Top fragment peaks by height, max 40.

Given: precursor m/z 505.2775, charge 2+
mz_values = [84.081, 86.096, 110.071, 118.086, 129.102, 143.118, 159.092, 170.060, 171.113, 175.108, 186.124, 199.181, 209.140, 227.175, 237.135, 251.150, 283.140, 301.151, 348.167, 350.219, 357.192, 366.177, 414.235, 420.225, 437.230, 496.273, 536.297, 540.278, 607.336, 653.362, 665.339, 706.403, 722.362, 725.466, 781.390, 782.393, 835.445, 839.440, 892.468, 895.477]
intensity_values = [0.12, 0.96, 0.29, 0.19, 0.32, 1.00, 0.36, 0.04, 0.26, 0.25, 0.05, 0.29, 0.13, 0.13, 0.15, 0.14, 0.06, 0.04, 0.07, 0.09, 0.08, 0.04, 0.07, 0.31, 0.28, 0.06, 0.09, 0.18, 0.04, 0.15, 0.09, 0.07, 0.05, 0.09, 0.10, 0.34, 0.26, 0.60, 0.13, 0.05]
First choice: GIWLHVEGV
P(correct): 99%
Intensity explained: 77%
Bonds covered: 7 of 8
Neutral mass: 1008.540 Da
Order not fixed by the main ion series: G1-I2
Peak identities: {"143.118": "a2", "86.096": "imm L/I", "839.440": "y7", "159.092": "imm W", "420.225": "y7^2+", "110.071": "imm H", "437.230": "int(WLH)", "171.113": "b2", "835.445": "b7", "175.108": "y2", "118.086": "y1", "540.278": "y5", "237.135": "int(HV)", "653.362": "y6", "251.150": "int(LH)", "209.140": "int(HV-CO)", "892.468": "b8", "350.219": "int(LHV)", "536.297": "int(WLHV)", "357.192": "b3", "348.167": "int(HVE-H2O)", "706.403": "b6", "496.273": "prec-H2O^2+", "607.336": "b5", "366.177": "int(HVE)"}

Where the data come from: The material is from Homo sapiens. Recorded for this sample: run type: fraction series; strain: SK-N-MC expressing HLA-A*02:01; material: cells; health: Ewing sarcoma; treatment: interferon gamma; dose: 100 IU/mL; time: 24 h; extract: HLA class I peptides (bb7.2 immunoprecipitation); fraction: 8. Digestion: none; peptides measured without protease treatment. Mass spectrometer: Orbitrap Fusion. Fragmentation method: HCD.